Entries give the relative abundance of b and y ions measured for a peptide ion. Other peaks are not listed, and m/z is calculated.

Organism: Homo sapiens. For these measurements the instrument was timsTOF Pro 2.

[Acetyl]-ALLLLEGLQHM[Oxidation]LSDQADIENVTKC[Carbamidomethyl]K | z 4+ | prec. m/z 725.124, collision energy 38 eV
375.202 91 y6^2+
435.238 109 y3
439.724 283 y7^2+
496.266 201 y8^2+
536.286 47 y4
589.298 158 y10^2+
639.350 145 b11^2+
710.840 255 y12^2+
739.408 209 b13^2+
860.951 118 b15^2+
878.440 999 y7
896.469 72 b16^2+
953.983 394 b17^2+
991.524 301 y8
993.598 115 b9
1010.525 192 b18^2+
1073.517 74 y18^2+
1177.588 136 y10
1181.602 133 b21^2+

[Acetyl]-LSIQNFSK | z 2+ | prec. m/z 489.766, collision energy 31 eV
147.113 31 y1
234.145 431 y2
243.134 362 b2
356.218 238 b3
381.213 441 y3
495.256 286 y4
598.320 999 b5
623.315 124 y5
736.399 386 y6
745.388 279 b6
832.420 324 b7

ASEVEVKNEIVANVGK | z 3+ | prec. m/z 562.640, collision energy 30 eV
288.119 62 b3
303.203 544 y3
417.246 668 y4
488.283 765 y5
536.311 744 y10^2+
585.846 799 y11^2+
587.351 972 y6
615.298 565 b6
650.367 551 y12^2+
699.901 792 y13^2+
700.435 627 y7
743.393 579 b7
764.422 579 y14^2+
807.938 999 y15^2+
829.478 606 y8
857.436 462 b8
943.521 613 y9
986.479 400 b9
1071.616 227 y10

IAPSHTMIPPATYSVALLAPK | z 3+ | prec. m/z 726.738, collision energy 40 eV
506.272 402 b5
612.408 346 y6
664.385 677 y13^2+
711.476 213 y7
734.369 43 b14^2+
738.360 999 b7
798.508 450 y8
851.444 270 b8
961.572 275 y9
1062.619 388 y10
1230.709 170 y12

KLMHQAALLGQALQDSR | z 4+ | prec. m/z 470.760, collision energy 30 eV
253.122 270 y4^2+
262.151 240 y2
319.676 832 b5^2+
355.194 817 b6^2+
373.227 216 b3
377.178 170 y3
390.713 188 b7^2+
447.255 282 b8^2+
494.265 255 y9^2+
503.797 246 b9^2+
505.237 999 y4
510.286 79 b4
596.337 298 b11^2+
618.321 370 y5
638.344 118 b5
689.358 644 y6
709.381 219 b6
752.427 228 b14^2+
780.419 562 b7
817.416 194 y7
874.438 289 y8
876.465 121 y16^2+
893.503 97 b8
1006.587 118 b9
1063.608 316 b10
1191.667 200 b11

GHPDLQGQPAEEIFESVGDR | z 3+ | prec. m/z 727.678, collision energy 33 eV
290.146 233 y2
347.167 280 y3
353.169 305 b7^2+
405.193 220 y7^2+
407.167 206 b4
417.199 222 b8^2+
446.236 197 y4
465.725 260 b9^2+
501.244 654 b10^2+
520.251 186 b5
533.268 450 y5
565.765 199 b11^2+
630.286 202 b12^2+
648.310 331 b6
662.310 674 y6
674.823 667 y12^2+
686.828 385 b13^2+
705.331 184 b7
760.362 20 b14^2+
809.379 820 y7
831.392 253 y15^2+
833.390 999 b8
868.400 199 b16^2+
922.463 432 y8
930.443 83 b9
945.447 99 y17^2+
993.974 199 y18^2+
1001.480 134 b10
1051.505 208 y9
1130.522 206 b11
1180.548 168 y10
1251.585 20 y11
1259.565 155 b12
1348.638 211 y12

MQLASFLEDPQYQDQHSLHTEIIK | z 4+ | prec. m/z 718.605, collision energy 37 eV
260.106 503 b2
260.197 100 y2
373.190 770 b3
373.281 381 y3
444.228 307 b4
470.777 370 y8^2+
502.324 130 y4
531.260 318 b5
603.336 377 y10^2+
603.371 226 y5
660.849 303 y11^2+
678.328 444 b6
724.878 359 y12^2+
740.430 492 y6
791.412 126 b7
806.410 281 y13^2+
853.514 33 y7
870.439 263 y14^2+
918.966 688 y15^2+
920.455 300 b8
940.546 226 y8
966.433 222 b16^2+
976.479 999 y16^2+
1035.482 122 b9
1041.000 455 y17^2+
1077.605 170 y9
1097.542 359 y18^2+
1205.664 255 y10
1214.593 303 y20^2+
1260.593 111 b11
1320.691 144 y11
1448.749 111 y12
1611.812 152 y13

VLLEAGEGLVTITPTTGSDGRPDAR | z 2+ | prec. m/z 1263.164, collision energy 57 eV
246.156 859 y2
458.236 365 y4
671.358 999 y6
712.388 817 b7
882.493 935 b9
1544.766 591 y15

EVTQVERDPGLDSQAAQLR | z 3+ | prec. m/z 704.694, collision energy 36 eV
444.730 497 y8^2+
458.225 251 b4
487.299 362 y4
557.293 279 b5
558.336 966 y5
578.309 446 y11^2+
612.815 432 b11^2+
670.328 265 b12^2+
686.394 381 y6
713.844 492 b13^2+
713.873 381 y13^2+
773.426 999 y7
778.395 395 y14^2+
827.929 734 y15^2+
842.437 274 b7
888.453 479 y8
891.958 228 y16^2+
942.482 585 y17^2+
957.464 474 b8
1001.537 372 y9
1058.559 321 y10
1111.538 223 b10
1155.612 335 y11

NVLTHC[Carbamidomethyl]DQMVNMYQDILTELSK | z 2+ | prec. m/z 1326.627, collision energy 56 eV
347.229 698 y3
476.271 999 y4
565.309 886 b5
690.403 509 y6
725.340 189 b6
918.514 85 y8
968.425 386 b8
1198.534 537 b10
1454.720 999 y12

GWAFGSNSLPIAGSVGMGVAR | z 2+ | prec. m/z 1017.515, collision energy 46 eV
246.156 999 y2
315.145 808 b3
345.224 146 y3
402.246 509 y4
462.214 382 b4
519.235 293 b5
590.308 611 y6
606.267 395 b6
689.376 363 y7
720.310 325 b7
776.408 929 y8
807.342 407 b8
833.430 414 y9
904.467 356 y10
920.426 388 b9
1017.479 255 b10
1017.551 331 y11
1114.604 636 y12
1130.563 140 b11
1201.600 134 b12
1227.688 356 y13
1314.720 375 y14
1345.654 293 b14
1428.763 401 y15
1444.722 248 b15

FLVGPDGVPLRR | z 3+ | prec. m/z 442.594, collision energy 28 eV
261.160 86 b2
271.182 164 y4^2+
331.220 89 y2
349.227 177 y6^2+
406.741 128 y7^2+
417.250 66 b4
444.304 76 y3
455.267 167 y8^2+
483.778 999 y9^2+
533.312 302 y10^2+
541.357 93 y4
589.854 314 y11^2+
640.425 65 y5
686.351 103 b7
697.447 73 y6
812.474 188 y7
909.526 65 y8
966.548 60 y9

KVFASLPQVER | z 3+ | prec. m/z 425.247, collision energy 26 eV
304.162 243 y2
314.674 532 y5^2+
375.239 351 b3
403.230 364 y3
446.276 168 b4
531.289 364 y4
533.308 547 b5
628.341 999 y5
646.392 490 b6
741.425 108 y6
828.457 137 y7
899.495 101 y8

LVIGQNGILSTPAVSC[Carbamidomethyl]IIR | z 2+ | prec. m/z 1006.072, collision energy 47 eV
383.265 463 b4
511.324 658 b5
561.318 479 y4
625.367 999 b6
648.350 625 y5
682.388 357 b7
747.418 479 y6
795.472 779 b8
818.455 463 y7
908.556 641 b9
915.508 845 y8
995.588 422 b10
1016.556 268 y9
1096.636 73 b11
1103.588 658 y10
1216.672 73 y11
1264.726 723 b13
1329.756 406 y12
1386.777 227 y13
1500.820 219 y14